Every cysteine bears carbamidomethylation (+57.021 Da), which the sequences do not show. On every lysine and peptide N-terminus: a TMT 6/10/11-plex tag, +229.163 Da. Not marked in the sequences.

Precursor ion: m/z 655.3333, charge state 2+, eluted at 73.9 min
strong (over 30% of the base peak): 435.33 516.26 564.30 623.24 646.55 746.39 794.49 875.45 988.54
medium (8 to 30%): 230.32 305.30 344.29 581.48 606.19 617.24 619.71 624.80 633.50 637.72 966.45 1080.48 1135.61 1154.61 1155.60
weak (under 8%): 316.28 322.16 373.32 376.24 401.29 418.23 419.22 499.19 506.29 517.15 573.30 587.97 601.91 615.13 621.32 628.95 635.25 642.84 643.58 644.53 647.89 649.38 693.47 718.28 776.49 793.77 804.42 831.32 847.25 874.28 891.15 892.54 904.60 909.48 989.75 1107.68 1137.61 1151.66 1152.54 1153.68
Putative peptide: NGDTEELFR (0.99)
Share of listed intensity explained: 63% | Cleavages seen: 8 of 8 | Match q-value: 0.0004 | Protein: Lariat debranching enzyme (PAPYR_2422, A0ABQ8UQE0) | Position in protein: 185-193 | Neutral mass: 1308.652 Da | Residues the ladder does not order: none
Annotation:
ion	m/z
y2-NH3	305.30
a1	316.28
y2	322.16
b1	344.29
a2	373.32
b2	401.29
y3-NH3	418.23
y3	435.33
b3-NH3	499.19
b3	516.26
b3 isotope	517.15
y4	564.30
b4	617.24
p-H2O 2+	646.55
y5	693.47
b5	746.39
y6-H2O	776.49
y6	794.49
b6	875.45
y7-NH3	892.54
y7	909.48
y8	966.45
b7	988.54
b8	1135.61

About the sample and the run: The sample was prepared from Paratrimastix pyriformis. Sample details: material: cells; tmt channels: differential centrifugation subcellular fractions (LOPIT). The sample was digested using trypsin. Acquired on Orbitrap Fusion with CID. MS2 resolution: low (0.5 m/z tolerance).